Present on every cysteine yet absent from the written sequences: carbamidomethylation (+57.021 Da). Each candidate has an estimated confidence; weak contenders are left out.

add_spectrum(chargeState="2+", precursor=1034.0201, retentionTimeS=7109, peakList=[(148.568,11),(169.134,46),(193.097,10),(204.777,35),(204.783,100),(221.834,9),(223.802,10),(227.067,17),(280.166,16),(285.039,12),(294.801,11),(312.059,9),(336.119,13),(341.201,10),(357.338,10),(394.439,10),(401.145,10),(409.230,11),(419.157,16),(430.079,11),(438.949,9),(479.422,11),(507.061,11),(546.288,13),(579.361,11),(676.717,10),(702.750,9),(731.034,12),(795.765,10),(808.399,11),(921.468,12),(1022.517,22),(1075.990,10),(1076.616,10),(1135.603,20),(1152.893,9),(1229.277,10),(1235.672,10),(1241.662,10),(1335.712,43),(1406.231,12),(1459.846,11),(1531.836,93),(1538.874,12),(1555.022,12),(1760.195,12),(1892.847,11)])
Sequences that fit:
* EDGYAPVTVITFLDELER 0.90
Elemental formula: C93H143N21O32
Monoisotopic mass: 2066.0208 Da
Share of listed intensity explained: 29%
Cleavages seen: 6 of 17
Observed mass: 2066.026 Da
Order not fixed by the main ion series: E1-A5, P6-V7, T8-V9, F12-D14, E15-R18
Peak labels:
227.067 b2-H2O+
336.119 internal DGY
546.288 y4+
921.468 y7+
1022.517 y8+
1135.603 y9+
1335.712 y11+
1531.836 y13+

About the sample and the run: The protein sample was treated with trypsin for digestion. Instrument of acquisition: Q Exactive.